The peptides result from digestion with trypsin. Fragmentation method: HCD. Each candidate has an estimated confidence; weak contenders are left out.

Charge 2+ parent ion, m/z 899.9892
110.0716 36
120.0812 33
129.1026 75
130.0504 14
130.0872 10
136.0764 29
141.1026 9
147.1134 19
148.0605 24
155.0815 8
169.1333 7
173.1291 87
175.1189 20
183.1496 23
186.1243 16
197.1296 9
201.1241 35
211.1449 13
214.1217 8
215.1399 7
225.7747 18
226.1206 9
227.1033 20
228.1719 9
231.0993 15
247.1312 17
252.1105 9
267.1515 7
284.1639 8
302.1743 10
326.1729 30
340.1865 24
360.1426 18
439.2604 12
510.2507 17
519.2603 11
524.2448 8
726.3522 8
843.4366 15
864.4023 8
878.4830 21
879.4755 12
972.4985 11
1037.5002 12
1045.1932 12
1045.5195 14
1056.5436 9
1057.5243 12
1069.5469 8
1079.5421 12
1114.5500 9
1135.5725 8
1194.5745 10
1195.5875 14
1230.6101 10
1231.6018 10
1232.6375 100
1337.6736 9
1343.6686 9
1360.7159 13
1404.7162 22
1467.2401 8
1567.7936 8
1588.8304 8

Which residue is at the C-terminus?
R, arginine.

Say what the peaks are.
120.0812: immonium F, 136.0764: immonium Y, 175.1189: y1, 183.1496: a2, 211.1449: b2, 326.1729: int PEV, 340.1865: b3, 439.2604: b4, 843.4366: y14²⁺, 972.4985: y8, 1135.5725: y9, 1232.6375: y10, 1360.7159: y11, 1588.8304: y13

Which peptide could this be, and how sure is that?
LPEVKPYFSSSLYIR
Est. probability: 0.99

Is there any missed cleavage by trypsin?
Missed sites: 0.

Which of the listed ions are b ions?
b2, b3 and b4.